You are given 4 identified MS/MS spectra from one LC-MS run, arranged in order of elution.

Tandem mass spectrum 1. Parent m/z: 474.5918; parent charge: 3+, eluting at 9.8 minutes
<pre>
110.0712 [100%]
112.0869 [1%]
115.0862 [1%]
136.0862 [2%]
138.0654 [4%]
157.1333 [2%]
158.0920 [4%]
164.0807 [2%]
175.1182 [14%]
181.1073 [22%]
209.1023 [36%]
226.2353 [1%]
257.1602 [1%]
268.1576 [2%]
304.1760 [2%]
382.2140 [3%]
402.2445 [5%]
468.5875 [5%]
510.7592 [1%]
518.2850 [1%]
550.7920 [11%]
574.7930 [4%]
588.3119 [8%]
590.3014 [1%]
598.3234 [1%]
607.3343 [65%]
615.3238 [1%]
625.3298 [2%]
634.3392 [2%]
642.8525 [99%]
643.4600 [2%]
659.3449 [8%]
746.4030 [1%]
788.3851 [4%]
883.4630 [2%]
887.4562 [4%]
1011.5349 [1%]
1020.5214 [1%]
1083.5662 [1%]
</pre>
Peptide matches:
* HALGRVEAGEQVR, high
Modified residues: none
Annotation:
  175.1182 y1 +R
  402.2445 y3 +QV
  588.3119 y5 +GE
  659.3449 y6 +A
  788.3851 y7 +E
  887.4562 y8 +V
  550.7920 y10^2 +GR
  607.3343 y11^2 +L
  642.8525 y12^2 +A
  209.1023 b2 +HA
  268.1576 b5^2 +LGR
  382.2140 b7^2 +VE
  1020.5214 b10 +AGE
  510.7592 b10^2
  574.7930 b11^2 +Q
  158.0920 y1-17
  257.1602 y2-17
  598.3234 y11-18^2
  634.3392 y12-17^2
  304.1760 b3-18
  518.2850 b5-17
  615.3238 b12-18^2
  181.1073 a2
  468.5875 precursor-18^3
  110.0712 imm(H)
  112.0869 imm(R-17)

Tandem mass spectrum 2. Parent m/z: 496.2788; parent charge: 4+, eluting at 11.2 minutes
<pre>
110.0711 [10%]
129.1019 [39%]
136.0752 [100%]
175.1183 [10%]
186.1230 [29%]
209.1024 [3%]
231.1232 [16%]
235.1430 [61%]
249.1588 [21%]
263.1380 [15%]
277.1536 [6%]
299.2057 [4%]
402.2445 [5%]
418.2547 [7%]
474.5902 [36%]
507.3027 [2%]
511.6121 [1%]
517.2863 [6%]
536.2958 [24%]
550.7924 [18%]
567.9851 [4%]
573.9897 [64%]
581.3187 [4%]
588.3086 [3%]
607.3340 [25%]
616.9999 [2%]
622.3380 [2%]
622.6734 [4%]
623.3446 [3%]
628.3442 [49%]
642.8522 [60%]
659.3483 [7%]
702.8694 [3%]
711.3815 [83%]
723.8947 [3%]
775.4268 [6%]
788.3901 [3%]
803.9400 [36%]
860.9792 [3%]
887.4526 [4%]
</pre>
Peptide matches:
* VYLGKHALGRVEAGEQVR, high
Modified residues: none
Annotation:
  175.1183 y1 +R
  402.2445 y3 +QV
  588.3086 y5 +GE
  659.3483 y6 +A
  788.3901 y7 +E
  887.4526 y8 +V
  550.7924 y10^2 +GR
  607.3340 y11^2 +L
  642.8522 y12^2 +A
  711.3815 y13^2 +H
  474.5902 y13^3
  775.4268 y14^2 +K
  517.2863 y14^3
  803.9400 y15^2 +G
  536.2958 y15^3
  573.9897 y16^3 +L
  628.3442 y17^3 +Y
  263.1380 b2 +VY
  702.8694 y13-17^2
  235.1430 a2
  186.1230 internal-GK
  209.1024 internal-HA
  249.1588 internal-YL-28
  277.1536 internal-YL
  299.2057 internal-LGK
  110.0711 imm(H)
  136.0752 imm(Y)

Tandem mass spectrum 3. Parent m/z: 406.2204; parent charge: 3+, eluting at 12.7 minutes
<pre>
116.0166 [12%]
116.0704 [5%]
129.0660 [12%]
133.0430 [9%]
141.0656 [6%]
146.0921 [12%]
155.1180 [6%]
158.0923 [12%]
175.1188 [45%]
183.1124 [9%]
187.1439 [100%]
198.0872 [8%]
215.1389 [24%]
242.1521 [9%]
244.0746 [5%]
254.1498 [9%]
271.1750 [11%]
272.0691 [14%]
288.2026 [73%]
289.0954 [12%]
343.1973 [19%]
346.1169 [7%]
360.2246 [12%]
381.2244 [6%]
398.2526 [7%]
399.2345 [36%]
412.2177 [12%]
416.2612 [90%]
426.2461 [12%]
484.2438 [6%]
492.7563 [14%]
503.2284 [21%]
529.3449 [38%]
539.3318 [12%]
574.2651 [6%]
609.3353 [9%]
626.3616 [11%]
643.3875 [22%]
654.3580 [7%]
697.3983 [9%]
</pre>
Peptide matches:
* TLQC[Carbamidomethyl]ANIQLR, high
Modified residues: carbamidomethylation on C4
Annotation:
  175.1188 y1 +R
  288.2026 y2 +L
  416.2612 y3 +Q
  529.3449 y4 +I
  643.3875 y5 +N
  215.1389 b2 +TL
  343.1973 b3 +Q
  503.2284 b4 +C[Carbamidomethyl]
  574.2651 b5 +A
  158.0923 y1-17
  271.1750 y2-17
  398.2526 y3-18
  399.2345 y3-17
  626.3616 y5-17
  697.3983 y6-17
  187.1439 a2
  242.1521 internal-LQ
  289.0954 internal-QC[Carbamidomethyl]
  346.1169 internal-C[Carbamidomethyl]AN
  133.0430 imm(C(cam))

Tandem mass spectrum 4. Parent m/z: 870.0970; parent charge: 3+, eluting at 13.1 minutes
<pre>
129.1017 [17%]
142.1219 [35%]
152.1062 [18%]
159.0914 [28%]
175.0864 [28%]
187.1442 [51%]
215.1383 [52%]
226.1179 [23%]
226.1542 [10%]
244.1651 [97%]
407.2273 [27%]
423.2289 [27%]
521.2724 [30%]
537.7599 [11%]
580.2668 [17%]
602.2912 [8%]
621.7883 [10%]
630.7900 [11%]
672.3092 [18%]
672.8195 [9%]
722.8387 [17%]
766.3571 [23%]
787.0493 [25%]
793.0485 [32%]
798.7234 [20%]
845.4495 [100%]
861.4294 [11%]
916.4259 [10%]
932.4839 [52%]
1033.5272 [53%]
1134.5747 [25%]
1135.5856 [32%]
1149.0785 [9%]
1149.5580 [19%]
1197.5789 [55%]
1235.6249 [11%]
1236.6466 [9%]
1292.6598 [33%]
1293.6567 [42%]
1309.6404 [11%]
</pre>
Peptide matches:
* LTPGTTC[Carbamidomethyl]RVSGWGTTTSPQVNYPK, fairly high
Modified residues: carbamidomethylation on C7
Annotation:
  244.1651 y2 +PK
  407.2273 y3 +Y
  521.2724 y4 +N
  845.4495 y7 +PQV
  423.2289 y7^2
  932.4839 y8 +S
  1033.5272 y9 +T
  1134.5747 y10 +T
  1235.6249 y11 +T
  1292.6598 y12 +G
  861.4294 y16^2
  1197.5789 y22^2
  798.7234 y22^3
  215.1383 b2 +LT
  129.1017 y1-18
  226.1542 y2-18
  187.1442 a2
  226.1179 internal-PQ
  602.2912 internal-PQVNY
  159.0914 imm(W)
  1135.5856 y10+i
  1293.6567 y12+i

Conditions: Species sampled: Homo sapiens. Proteolytic enzyme: trypsin. How were the ions fragmented? By HCD.